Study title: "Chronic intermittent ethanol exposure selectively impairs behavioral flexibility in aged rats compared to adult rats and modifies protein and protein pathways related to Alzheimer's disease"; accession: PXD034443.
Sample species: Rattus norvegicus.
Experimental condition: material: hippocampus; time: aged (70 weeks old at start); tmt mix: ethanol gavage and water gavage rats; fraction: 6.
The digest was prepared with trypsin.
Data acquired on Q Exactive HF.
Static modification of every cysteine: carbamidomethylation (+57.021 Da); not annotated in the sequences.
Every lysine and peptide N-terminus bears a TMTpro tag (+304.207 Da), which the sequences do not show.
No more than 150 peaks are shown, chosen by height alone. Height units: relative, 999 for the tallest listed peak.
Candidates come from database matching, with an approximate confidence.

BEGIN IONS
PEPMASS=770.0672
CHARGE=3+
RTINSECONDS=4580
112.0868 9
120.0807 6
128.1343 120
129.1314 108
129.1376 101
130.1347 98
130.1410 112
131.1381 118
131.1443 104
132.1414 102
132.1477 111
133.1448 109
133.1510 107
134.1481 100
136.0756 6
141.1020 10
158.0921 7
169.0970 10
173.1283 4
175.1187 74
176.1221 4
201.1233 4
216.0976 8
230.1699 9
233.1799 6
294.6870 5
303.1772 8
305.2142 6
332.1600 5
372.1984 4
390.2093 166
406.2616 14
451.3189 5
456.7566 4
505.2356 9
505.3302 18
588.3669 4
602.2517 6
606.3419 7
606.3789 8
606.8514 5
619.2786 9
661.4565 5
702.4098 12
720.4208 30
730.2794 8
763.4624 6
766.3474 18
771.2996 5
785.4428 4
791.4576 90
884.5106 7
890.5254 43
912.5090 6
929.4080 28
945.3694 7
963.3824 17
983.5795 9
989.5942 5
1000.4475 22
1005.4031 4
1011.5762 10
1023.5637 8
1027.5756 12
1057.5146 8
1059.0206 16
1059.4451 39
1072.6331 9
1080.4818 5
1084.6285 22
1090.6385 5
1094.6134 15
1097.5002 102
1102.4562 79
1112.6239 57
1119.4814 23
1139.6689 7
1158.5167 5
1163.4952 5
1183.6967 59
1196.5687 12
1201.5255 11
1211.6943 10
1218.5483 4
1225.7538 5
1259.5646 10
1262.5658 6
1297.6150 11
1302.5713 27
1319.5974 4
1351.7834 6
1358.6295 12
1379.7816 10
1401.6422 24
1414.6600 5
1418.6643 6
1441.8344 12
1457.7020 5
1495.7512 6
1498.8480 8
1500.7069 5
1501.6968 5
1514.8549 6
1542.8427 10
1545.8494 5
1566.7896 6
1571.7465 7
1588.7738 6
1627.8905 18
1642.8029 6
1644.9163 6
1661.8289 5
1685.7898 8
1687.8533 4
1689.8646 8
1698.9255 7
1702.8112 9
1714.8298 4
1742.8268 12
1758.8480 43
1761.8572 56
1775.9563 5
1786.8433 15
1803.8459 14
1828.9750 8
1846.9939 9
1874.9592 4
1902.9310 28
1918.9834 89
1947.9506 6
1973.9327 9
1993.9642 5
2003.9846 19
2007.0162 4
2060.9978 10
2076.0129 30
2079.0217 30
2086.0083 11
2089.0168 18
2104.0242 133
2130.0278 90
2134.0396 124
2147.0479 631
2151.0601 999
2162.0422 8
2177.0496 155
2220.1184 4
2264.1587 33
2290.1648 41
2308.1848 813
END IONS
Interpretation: unknown
Precursor neutral mass: 2307.180 Da